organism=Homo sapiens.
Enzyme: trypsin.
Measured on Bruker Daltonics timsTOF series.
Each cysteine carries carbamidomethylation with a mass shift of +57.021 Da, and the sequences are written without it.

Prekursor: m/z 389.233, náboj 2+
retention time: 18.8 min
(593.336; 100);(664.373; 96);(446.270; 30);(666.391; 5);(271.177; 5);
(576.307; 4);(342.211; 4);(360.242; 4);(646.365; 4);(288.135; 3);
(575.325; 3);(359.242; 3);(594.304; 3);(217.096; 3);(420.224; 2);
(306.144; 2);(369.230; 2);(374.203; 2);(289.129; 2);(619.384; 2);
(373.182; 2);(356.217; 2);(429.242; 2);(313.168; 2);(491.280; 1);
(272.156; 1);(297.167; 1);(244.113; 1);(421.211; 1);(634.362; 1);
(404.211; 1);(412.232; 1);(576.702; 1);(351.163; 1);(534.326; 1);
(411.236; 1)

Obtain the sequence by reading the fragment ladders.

Precursor m/z = 389.233, charge = 2+, neutral mass = 776.451 Da.

With water plus a proton (19.018) as the starting point, the y ladder from the C-terminus reads:
y ion 359.242: +340.224 = a gap, left open
y ion 446.270: +87.028 = S
y ion 593.336: +147.066 = F
y ion 664.373: +71.037 = A
From: last y ion; to: whole peptide (MH+); difference: 113.09 = L/I

Take a proton (1.007) as the start and read the b series from the N-terminus:
b ion 575.325: +574.318 = a gap, left open
b ion 646.365: +71.040 = A
From the end of the b ladder to the whole peptide (MH+, less water): 113.08 = L/I

Across the two ladders, b 575.325 to the complement of y 359.242: 156.10 = R

Assigned peptide LAFSRAL, theoretical mass 776.454 Da. The steps do not tell L from I, so the letters chosen there are not shown by the ladders.

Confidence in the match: 99%
Ions assigned: int(AFS-H2O) 288.135; int(AFS) 306.144; y_3-NH3+ 342.211; y_3+ 359.242; y_4-NH3+ 429.242; y_4+ 446.270; b_5+ 575.325; y_5-NH3+ 576.307; y_5+ 593.336; b_6+ 646.365; y_6+ 664.373